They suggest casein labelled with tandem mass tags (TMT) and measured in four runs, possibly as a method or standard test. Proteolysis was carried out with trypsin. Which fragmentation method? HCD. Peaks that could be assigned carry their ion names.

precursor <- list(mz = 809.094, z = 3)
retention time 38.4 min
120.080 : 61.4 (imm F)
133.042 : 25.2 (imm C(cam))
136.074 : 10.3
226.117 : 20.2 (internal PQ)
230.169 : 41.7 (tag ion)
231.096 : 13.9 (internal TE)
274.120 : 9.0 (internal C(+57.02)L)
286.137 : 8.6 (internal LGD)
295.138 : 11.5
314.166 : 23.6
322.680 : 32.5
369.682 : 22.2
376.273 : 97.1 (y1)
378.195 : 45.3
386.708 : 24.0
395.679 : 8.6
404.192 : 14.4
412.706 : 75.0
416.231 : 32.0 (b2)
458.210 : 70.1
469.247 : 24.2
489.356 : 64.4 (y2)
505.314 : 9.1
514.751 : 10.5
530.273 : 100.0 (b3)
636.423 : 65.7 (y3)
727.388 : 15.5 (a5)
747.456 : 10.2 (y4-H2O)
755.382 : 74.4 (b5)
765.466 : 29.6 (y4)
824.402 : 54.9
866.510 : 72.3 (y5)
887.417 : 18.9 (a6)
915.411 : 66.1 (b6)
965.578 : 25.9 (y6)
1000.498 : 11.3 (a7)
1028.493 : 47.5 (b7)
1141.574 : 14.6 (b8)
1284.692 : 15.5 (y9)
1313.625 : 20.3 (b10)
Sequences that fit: {"(+229.16)-ADNPQC(+57.02)LLGDFVTEFLK(+229.16)": "99%"}
PTMs: a TMT 6/10/11-plex tag on the N-terminus, carbamidomethylation on C6 and a TMT 6/10/11-plex tag on K17
Chemical formula: C104[13C]8H175N23[15N]2O32S
Monoisotopic mass: 2424.2765 Da
Matched intensity: 69%
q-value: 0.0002
Order not shown by the fragments: A1-D2, P4-Q5, G9-D10